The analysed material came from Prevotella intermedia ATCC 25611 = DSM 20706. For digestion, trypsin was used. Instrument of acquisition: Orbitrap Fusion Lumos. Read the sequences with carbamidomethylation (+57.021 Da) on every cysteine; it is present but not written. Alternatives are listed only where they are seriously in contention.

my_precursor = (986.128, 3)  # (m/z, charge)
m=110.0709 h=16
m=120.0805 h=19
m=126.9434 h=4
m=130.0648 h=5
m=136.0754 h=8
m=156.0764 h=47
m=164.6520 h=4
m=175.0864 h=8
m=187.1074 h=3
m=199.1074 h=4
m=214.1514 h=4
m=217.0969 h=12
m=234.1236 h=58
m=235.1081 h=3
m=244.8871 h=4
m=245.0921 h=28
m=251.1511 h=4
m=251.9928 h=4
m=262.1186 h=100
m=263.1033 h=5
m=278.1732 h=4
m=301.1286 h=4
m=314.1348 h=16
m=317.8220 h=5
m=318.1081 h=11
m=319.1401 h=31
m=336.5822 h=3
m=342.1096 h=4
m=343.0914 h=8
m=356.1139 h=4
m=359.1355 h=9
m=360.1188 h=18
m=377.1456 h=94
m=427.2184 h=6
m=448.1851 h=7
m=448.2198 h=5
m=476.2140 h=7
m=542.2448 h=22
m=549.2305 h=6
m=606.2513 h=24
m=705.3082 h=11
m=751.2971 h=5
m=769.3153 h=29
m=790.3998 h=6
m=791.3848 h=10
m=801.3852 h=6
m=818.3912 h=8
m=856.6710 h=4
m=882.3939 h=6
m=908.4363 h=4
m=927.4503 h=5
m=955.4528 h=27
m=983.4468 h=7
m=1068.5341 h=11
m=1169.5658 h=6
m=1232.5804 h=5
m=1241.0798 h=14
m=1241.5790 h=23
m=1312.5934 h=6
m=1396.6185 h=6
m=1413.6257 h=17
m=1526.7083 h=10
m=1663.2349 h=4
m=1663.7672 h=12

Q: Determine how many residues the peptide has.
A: It has 25 residues.

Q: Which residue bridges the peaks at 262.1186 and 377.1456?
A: The gap amounts to 115.0270; the matching residue is aspartate (D) at residue mass 115.0269.

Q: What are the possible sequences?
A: NFDVPTDLDYLHITTNNTIYGTEYH (very strong, 99%)

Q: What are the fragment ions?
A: 110.0709 -> imm(H), 120.0805 -> imm(F), 136.0754 -> imm(Y), 156.0764 -> y1, 199.1074 -> PT internal, 234.1236 -> a2, 235.1081 -> FD-28 internal, 245.0921 -> b2-17, 251.1511 -> LH internal, 262.1186 -> b2, 263.1033 -> FD internal, 301.1286 -> y2-18, 314.1348 -> PTD internal, 319.1401 -> y2, 359.1355 -> b3-18, 360.1188 -> b3-17, 377.1456 -> b3, 427.2184 -> PTDL internal, 448.1851 -> y3, 448.2198 -> a4, 476.2140 -> b4, 542.2448 -> PTDLD internal, 549.2305 -> y4, 606.2513 -> y5, 705.3082 -> PTDLDY internal, 751.2971 -> y6-18, 769.3153 -> y6, 882.3939 -> y7, 983.4468 -> y8, 1241.0798 -> y21(2+), 1241.5790 -> y21(2+)+i, 1413.6257 -> y12, 1526.7083 -> y13, 1663.7672 -> y14

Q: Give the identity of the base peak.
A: The peak at m/z 262.1186 is b2: the first 2 residues (NF), charge 1+.

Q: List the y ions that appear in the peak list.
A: y1, y2, y3, y4, y5, y6, y7, y8, y12, y13, y14 and y21.